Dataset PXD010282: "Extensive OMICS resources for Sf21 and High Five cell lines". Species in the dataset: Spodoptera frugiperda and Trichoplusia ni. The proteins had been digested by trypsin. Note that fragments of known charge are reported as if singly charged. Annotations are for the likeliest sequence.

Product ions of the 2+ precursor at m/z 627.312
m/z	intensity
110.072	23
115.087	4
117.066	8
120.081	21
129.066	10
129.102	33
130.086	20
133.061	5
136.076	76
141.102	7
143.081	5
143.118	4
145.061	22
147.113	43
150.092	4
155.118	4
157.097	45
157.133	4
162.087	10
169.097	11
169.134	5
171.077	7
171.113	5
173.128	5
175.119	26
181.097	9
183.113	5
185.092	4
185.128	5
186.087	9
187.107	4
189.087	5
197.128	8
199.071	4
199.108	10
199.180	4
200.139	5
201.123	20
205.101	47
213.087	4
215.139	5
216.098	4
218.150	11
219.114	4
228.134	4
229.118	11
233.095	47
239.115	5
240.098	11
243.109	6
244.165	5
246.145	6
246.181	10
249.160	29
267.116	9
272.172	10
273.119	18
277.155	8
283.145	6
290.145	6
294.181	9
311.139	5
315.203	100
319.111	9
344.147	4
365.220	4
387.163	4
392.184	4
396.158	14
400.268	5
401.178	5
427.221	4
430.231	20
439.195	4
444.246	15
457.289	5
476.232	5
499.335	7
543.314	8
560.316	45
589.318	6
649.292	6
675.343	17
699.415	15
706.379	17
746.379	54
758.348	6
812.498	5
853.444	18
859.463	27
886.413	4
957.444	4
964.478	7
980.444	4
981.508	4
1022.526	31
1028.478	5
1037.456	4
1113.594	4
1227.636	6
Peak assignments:
117.066: a2
120.081: imm. F
129.102: y1-H2O
130.086: y1-NH3
136.076: imm. Y
145.061: b2
147.113: y1
200.139: y2-H2O
201.123: y2-NH3
218.150: y2
273.119: b3
315.203: y3
392.184: internal-YID
401.178: b4
430.231: y4
439.195: internal-QFY
543.314: y5
706.379: y6
853.444: y7
964.478: y8-NH3
981.508: y8
Top candidate: SGQQFYIDPAK (very strong, 99%)
Modifications: none
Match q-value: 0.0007
Neutral mass: 1252.609 Da